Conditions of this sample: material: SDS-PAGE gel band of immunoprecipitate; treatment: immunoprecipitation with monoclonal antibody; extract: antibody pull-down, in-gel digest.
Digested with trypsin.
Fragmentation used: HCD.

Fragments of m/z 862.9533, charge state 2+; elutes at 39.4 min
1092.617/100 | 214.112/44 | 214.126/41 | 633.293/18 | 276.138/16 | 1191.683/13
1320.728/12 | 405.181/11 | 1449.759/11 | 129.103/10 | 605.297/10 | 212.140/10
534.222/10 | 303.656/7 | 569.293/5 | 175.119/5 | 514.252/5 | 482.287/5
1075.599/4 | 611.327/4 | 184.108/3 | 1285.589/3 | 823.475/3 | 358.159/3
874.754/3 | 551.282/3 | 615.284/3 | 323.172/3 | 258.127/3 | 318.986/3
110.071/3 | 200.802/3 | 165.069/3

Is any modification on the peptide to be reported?
Affirmative: oxidation on M1.

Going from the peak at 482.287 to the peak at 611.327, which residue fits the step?
The gap comes to 129.040. The residue that fits is glutamate (E), residue mass 129.043.

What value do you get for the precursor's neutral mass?
It comes to 1723.892 Da, via (m/z − 1.00728) × 2.

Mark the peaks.
y1 175.119; y4 482.287; y5 611.327; y7 823.475; y10 1092.617; y11 1191.683; y12 1320.728; y13 1449.759; b2 276.138; b3 405.181; b4 534.222; b5 633.293; y10-NH3 1075.599; b2-CH4SO 212.140; b2-H2O 258.127; b5-CH4SO 569.293; b5-H2O 615.284; a5 605.297; internal EEV 358.159; imm(H) 110.071

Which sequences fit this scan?
M(+15.99)KEEVPTALVEAHVR
Chance of being right: 99%

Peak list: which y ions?
y1, y4, y5, y7, y10, y11, y12 and y13.

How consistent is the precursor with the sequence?
Error -0.4 ppm vs. calculated m/z 862.9536.